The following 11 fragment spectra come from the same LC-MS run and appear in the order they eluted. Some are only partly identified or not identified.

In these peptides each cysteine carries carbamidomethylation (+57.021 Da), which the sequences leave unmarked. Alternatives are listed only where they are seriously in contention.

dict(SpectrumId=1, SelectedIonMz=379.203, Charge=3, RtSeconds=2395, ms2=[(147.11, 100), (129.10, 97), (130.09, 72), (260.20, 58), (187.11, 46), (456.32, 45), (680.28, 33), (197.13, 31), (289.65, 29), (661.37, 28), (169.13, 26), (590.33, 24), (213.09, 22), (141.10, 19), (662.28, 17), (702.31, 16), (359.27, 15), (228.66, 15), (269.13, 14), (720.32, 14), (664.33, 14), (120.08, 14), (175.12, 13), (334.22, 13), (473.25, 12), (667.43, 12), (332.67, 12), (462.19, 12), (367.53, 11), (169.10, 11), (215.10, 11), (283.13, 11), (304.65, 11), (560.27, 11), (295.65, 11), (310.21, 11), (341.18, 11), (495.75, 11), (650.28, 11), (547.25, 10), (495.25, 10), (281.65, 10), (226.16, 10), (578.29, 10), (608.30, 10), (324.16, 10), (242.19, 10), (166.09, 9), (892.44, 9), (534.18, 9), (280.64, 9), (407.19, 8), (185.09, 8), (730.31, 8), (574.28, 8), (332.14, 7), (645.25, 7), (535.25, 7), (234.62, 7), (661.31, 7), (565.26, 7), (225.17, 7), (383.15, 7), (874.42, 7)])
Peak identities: y(1) = 147.11 | y(2) = 260.20 | y(3) = 359.27 | y(4) = 456.32 | y(4) 2+ = 228.66 | b(2) = 226.16 | b(5) = 565.26 | b(5) 2+ = 283.13 | b(6) = 680.28 | b(9) 2+ = 495.25 | y(1)-H2O = 129.10 | y(1)-NH3 = 130.09 | y(2)-H2O = 242.19 | y(8)-H2O = 892.44 | b(5)-H2O = 547.25 | b(6)-H2O = 662.28 | internal PVL = 310.21 | b(9) 2+ isotope = 495.75
Candidate: KPDLSDPVLK with an aluminium ion in place of three protons (+23.958 Da) (unlocalised)
Estimated confidence: 90%
Protein: Cytochrome b6-f complex subunit 4 (petD, P23230)

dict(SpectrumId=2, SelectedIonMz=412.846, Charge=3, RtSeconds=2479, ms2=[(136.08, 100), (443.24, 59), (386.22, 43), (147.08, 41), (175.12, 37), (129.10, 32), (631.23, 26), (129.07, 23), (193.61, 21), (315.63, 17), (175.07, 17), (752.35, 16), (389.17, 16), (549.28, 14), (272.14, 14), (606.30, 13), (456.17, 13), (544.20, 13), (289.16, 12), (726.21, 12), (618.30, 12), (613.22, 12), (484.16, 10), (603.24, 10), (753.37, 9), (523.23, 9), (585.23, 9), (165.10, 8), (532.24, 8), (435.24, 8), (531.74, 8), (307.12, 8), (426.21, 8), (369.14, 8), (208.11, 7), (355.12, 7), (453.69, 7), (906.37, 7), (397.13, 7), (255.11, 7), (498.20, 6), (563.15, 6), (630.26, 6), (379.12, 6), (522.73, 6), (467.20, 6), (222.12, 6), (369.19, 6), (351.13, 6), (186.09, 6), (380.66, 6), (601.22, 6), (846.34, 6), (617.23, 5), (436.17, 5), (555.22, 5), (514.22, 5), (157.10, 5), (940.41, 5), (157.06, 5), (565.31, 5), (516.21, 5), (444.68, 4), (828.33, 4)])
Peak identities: y(1) = 175.12 | y(2) = 289.16 | y(3) = 386.22 | y(3) 2+ = 193.61 | y(4) = 443.24 | y(4) 2+ = 222.12 | y(5) = 606.30 | y(6) = 753.37 | y(7) = 906.37 | y(7) 2+ = 453.69 | y(9) 2+ = 531.74 | b(2) = 175.07 | b(5) = 484.16 | b(6) = 631.23 | y(2)-NH3 = 272.14 | y(3)-NH3 = 369.19 | y(4)-NH3 = 426.21 | y(7)-H2O 2+ = 444.68 | y(9)-H2O 2+ = 522.73 | b(2)-H2O = 157.06 | b(6)-H2O = 613.22 | a(2) = 147.08 | a(5) = 456.17 | a(6) = 603.24 | internal GV-CO = 129.10 | internal GV = 157.10 | internal SGVE(+23.96) = 397.13 | Imm-Y = 136.08 | y(9) 2+ isotope = 532.24
Candidate: SSGVEFYGPNR, carrying an aluminium ion in place of three protons (+23.958 Da) at an undetermined site
Estimated confidence: 90%

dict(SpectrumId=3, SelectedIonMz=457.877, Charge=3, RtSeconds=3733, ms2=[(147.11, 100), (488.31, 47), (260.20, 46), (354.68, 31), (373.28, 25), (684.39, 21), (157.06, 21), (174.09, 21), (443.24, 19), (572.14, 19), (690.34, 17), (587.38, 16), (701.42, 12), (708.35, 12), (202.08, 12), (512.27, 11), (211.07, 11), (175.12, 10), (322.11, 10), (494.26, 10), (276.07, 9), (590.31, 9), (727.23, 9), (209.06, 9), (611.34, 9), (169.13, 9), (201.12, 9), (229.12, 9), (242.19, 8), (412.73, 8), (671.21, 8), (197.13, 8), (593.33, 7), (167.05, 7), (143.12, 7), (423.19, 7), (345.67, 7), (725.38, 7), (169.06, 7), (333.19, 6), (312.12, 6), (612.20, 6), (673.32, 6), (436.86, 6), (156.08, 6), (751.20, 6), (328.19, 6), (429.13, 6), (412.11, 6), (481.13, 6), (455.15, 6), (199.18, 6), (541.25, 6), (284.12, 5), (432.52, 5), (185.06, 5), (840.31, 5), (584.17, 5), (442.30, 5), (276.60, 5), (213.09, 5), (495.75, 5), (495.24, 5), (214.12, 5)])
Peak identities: nothing assigned
Candidate: unassigned

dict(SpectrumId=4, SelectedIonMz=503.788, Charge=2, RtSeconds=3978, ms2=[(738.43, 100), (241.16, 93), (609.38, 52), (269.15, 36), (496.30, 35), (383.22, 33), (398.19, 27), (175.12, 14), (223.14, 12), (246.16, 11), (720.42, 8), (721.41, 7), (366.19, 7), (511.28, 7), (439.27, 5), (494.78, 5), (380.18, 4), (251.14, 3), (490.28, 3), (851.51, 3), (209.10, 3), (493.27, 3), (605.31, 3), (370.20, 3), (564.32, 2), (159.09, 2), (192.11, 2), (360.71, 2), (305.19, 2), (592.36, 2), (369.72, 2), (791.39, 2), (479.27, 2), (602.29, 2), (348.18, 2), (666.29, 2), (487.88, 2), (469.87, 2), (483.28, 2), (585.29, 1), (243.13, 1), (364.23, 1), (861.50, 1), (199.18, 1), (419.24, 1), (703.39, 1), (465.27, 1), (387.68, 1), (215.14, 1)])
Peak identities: y(1) = 175.12 | y(2) = 246.16 | y(3) = 383.22 | y(4) = 496.30 | y(5) = 609.38 | y(5) 2+ = 305.19 | y(6) = 738.43 | y(6) 2+ = 369.72 | y(7) = 851.51 | b(2) = 269.15 | b(3) = 398.19 | b(4) = 511.28 | y(3)-NH3 = 366.19 | y(4)-NH3 = 479.27 | y(5)-NH3 = 592.36 | y(6)-H2O = 720.42 | y(6)-H2O 2+ = 360.71 | b(2)-H2O = 251.14 | b(3)-H2O = 380.18 | a(2) = 241.16 | a(3) = 370.20 | a(4) = 483.28 | p-H2O 2+ = 494.78 | internal HA = 209.10 | internal LE-CO = 215.14 | internal LE = 243.13 | internal LIH = 364.23
Candidate: (+26.02)-ELELIHAR
Estimated confidence: 75%

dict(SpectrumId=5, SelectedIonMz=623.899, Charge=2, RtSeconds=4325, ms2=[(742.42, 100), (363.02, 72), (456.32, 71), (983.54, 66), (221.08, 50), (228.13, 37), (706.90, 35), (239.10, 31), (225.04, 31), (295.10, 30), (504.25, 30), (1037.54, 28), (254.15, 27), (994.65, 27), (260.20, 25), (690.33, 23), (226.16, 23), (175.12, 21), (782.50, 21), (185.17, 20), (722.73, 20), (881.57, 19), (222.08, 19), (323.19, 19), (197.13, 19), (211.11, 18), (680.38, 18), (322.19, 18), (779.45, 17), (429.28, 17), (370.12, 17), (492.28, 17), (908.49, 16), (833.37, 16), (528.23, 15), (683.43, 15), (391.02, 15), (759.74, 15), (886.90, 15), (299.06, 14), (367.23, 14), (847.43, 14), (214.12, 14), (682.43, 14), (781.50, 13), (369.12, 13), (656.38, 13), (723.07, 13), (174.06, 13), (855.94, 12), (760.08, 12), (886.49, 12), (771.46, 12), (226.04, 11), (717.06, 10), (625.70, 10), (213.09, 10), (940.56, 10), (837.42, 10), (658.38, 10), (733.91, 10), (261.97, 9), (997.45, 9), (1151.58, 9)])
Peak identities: y(4) = 429.28 | y(7) = 682.43 | y(8) = 781.50 | b(2) = 254.15 | b(3) = 367.23 | a(2) = 226.16
Candidate: (+26.02)-NILVVGPVPGKK
Estimated confidence: 30%

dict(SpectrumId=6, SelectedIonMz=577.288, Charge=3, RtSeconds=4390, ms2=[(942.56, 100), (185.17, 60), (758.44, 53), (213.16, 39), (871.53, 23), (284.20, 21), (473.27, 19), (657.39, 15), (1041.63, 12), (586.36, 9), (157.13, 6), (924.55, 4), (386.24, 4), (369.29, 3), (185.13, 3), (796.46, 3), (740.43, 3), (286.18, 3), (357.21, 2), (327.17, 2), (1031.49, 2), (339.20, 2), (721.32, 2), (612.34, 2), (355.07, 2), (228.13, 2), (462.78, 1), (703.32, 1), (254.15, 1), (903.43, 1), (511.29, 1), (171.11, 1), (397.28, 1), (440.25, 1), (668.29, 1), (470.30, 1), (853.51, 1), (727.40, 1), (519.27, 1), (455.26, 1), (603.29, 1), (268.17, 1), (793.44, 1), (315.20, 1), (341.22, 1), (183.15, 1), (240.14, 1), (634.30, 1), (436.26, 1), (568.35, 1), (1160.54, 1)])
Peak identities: y(4) = 519.27 | y(5) = 634.30 | y(6) = 721.32 | y(8) = 903.43 | y(10) = 1031.49 | y(11) = 1160.54 | b(2) = 228.13 | y(6)-H2O = 703.32
Candidate: VQASLAEGAS(-18.01)LSDAWSR
Estimated confidence: 25%
Not ruled out: VQASLAE(-18.01)GASLSDAWSR, 5%
The fragments leave the site open.

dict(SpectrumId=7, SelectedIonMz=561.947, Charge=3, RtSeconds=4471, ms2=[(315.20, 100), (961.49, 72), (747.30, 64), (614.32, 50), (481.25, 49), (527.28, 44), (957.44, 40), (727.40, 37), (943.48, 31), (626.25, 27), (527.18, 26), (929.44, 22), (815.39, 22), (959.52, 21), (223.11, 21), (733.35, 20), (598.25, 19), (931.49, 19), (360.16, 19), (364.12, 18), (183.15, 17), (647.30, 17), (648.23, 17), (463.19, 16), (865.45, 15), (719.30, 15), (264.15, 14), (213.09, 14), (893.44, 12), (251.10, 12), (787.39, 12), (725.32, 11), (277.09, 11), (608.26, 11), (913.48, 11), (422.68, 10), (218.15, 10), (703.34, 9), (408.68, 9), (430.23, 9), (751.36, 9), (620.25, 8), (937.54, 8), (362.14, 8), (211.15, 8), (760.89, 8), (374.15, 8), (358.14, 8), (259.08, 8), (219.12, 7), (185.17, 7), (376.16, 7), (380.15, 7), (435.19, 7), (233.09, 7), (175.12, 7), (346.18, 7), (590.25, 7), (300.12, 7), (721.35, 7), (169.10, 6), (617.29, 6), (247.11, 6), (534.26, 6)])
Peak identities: nothing assigned
Candidate: unidentified

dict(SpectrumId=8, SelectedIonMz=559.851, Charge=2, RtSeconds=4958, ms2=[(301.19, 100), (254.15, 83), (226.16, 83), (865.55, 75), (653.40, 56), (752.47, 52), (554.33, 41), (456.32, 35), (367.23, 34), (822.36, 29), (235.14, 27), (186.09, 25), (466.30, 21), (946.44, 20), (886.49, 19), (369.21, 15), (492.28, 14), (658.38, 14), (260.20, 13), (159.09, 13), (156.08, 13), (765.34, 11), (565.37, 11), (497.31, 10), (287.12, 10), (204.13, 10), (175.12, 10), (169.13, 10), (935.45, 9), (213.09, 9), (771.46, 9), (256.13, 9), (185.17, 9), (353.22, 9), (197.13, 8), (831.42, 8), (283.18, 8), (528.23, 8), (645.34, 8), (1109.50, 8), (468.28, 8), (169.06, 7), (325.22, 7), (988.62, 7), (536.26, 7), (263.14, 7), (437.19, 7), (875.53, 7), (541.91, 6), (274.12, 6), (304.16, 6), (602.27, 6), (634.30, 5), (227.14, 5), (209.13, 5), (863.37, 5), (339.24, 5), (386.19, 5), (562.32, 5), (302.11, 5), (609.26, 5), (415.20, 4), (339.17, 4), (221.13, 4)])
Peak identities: y(2) = 204.13 | y(3) = 301.19 | y(5) = 497.31 | y(6) = 554.33 | y(7) = 653.40 | y(8) = 752.47 | y(9) = 865.55 | b(2) = 254.15 | b(3) = 367.23 | b(4) = 466.30 | b(5) = 565.37 | y(3)-H2O = 283.18 | a(2) = 226.16 | a(3) = 339.24 | internal PV-CO = 169.13 | internal PV = 197.13 | internal VVGP = 353.22
Candidate: (+26.02)-NILVVGPVPGK
Estimated confidence: 85%
Modified residues: an acetaldehyde adduct on the N-terminus; Protein: Cytochrome f (petA, P23577)

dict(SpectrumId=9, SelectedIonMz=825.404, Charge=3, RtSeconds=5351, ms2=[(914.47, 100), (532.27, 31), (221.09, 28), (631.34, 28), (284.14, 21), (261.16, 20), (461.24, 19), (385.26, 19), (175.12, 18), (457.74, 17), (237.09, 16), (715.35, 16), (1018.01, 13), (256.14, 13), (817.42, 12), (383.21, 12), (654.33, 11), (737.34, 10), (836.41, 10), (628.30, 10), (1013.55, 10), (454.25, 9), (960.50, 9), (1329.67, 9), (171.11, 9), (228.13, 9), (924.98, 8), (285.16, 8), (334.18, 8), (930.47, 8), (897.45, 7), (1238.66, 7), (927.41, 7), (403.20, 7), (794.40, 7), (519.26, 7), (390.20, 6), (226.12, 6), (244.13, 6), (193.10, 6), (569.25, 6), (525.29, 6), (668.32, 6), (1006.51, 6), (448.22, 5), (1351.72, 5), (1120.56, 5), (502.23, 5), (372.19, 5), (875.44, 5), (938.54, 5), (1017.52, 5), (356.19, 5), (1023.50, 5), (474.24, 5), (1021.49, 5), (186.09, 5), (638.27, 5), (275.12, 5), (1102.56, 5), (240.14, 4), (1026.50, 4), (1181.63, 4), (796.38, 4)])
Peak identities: y(2) = 261.16 | y(3) = 390.20 | y(4) = 461.24 | y(5) = 532.27 | y(6) = 631.34 | y(7) = 817.42 | y(8) = 914.47 | y(8) 2+ = 457.74 | y(9) = 1013.55 | y(12) = 1329.67 | b(2) = 221.09 | b(3) = 334.18 | b(4) = 448.22 | b(5) = 519.26 | y(2)-NH3 = 244.13 | y(3)-H2O = 372.19 | y(8)-NH3 = 897.45 | b(5)-NH3 = 502.23 | a(2) = 193.10 | internal GL = 171.11 | internal NA = 186.09 | internal LN = 228.13 | internal PW-CO = 256.14 | internal PW = 284.14 | internal GLN = 285.16 | internal GLNA = 356.19 | internal VPW = 383.21 | internal PWVA = 454.25 | internal PWVAA = 525.29 | internal PWVAAE = 654.33
Candidate: YGLNAVCTH(+15.99)LGCVVPWVAAENK
Estimated confidence: 70%

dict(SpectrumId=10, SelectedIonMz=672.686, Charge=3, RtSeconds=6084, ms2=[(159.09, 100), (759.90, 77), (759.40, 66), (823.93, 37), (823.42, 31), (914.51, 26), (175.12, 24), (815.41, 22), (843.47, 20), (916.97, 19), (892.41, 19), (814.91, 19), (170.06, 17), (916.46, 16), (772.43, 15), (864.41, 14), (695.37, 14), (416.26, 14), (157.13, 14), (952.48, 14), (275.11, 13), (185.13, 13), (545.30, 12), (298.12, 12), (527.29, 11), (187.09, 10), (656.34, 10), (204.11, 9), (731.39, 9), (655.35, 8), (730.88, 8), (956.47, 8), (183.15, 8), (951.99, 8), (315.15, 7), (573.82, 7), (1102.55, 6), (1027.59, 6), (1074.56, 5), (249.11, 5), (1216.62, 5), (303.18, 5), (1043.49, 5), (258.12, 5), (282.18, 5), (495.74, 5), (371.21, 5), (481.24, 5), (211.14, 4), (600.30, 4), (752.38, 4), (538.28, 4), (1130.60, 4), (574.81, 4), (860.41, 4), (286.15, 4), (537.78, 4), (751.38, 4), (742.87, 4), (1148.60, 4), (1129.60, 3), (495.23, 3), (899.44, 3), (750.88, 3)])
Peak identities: nothing assigned
Candidate: unidentified

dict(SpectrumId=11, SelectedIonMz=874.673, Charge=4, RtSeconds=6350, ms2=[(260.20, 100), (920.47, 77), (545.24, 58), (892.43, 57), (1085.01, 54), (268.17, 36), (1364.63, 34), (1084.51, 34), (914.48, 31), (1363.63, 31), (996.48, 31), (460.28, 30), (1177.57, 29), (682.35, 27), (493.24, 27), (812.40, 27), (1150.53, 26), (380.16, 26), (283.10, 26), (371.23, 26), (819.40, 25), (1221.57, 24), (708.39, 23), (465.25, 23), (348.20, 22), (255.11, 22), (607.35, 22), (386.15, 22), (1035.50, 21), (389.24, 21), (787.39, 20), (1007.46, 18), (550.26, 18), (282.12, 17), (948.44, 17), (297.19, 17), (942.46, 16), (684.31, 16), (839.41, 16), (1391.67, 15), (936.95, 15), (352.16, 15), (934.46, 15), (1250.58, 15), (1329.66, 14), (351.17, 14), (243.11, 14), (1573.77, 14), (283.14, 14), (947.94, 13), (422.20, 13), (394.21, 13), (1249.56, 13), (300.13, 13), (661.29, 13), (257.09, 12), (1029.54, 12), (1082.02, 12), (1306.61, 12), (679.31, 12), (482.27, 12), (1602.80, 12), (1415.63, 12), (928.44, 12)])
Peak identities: y(2) = 260.20 | y(3) = 389.24 | y(4) = 460.28 | y(5) = 607.35 | y(6) = 708.39 | y(8) = 920.47 | y(9) = 1035.50 | y(10) = 1150.53 | y(11) = 1221.57 | y(13) = 1391.67 | y(21) 2+ = 1084.51 | b(3) = 243.11 | b(4) = 300.13 | b(20) 2+ = 947.94 | y(3)-H2O = 371.23 | y(25)-H2O 2+ = 1306.61 | b(4)-H2O = 282.12 | b(4)-NH3 = 283.10 | b(5)-NH3 = 380.16 | b(6)-NH3 = 493.24 | b(7)-NH3 = 550.26 | b(8)-NH3 = 679.31 | internal GPL = 268.17 | internal PGGA = 283.14 | internal PLH = 348.20 | b(20) 2+ isotope = 948.44 | y(21) 2+ isotope = 1085.01
Candidate: ANGGPLGEGLDPLHPGGAFDPLGLADDPDTFAELK and a sodium ion in place of a proton (+21.982 Da), position not fixed by the fragments
Estimated confidence: 40%

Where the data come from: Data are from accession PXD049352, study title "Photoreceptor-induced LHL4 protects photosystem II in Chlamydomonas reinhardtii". Material from Chlamydomonas reinhardtii was analysed. Proteins were subjected to digestion with trypsin. Spectra were acquired on Orbitrap Exploris 480.